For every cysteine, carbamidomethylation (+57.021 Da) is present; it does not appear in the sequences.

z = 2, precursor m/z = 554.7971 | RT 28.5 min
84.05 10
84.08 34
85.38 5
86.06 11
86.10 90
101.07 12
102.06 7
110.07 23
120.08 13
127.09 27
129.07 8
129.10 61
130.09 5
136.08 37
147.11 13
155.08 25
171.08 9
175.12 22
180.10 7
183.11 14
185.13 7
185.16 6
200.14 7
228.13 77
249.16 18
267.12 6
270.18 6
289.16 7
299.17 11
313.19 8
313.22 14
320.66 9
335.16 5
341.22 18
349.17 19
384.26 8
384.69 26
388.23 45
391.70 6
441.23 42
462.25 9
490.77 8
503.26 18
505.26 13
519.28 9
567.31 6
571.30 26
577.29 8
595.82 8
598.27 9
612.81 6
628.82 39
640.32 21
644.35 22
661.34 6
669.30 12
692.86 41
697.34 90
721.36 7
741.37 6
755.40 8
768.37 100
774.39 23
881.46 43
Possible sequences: {"AGVLAGHDNRV": 0.99}
PTMs: none; Elemental formula: C46H77N17O15; Monoisotopic mass: 1107.5785 Da; Mass error: +1.0 ppm; Bond coverage: 8 of 10; Specificity: one end was not made by the enzyme; Order taken from the database: N9-V11
Fragment annotation: 86.10 [L/I immonium], 101.07 [a2], 110.07 [H immonium], 129.07 [b2], 185.13 [int LA], 200.14 [a3], 228.13 [b3], 270.18 [int GVL], 313.22 [a4], 320.66 [y5++], 341.22 [b4], 349.17 [y6++], 384.69 [y7++], 388.23 [y3], 441.23 [y8++], 490.77 [y9++], 503.26 [y4], 519.28 [y10++], 640.32 [y5], 697.34 [y6], 721.36 [b8], 768.37 [y7], 881.46 [y8]

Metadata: Sample species: Homo sapiens. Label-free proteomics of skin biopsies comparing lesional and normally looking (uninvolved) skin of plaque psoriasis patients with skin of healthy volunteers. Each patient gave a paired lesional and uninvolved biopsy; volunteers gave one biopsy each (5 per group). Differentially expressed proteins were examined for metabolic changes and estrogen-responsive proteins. Cleavage enzyme: trypsin. Tandem mass spectra were obtained on Q Exactive by means of HCD fragmentation.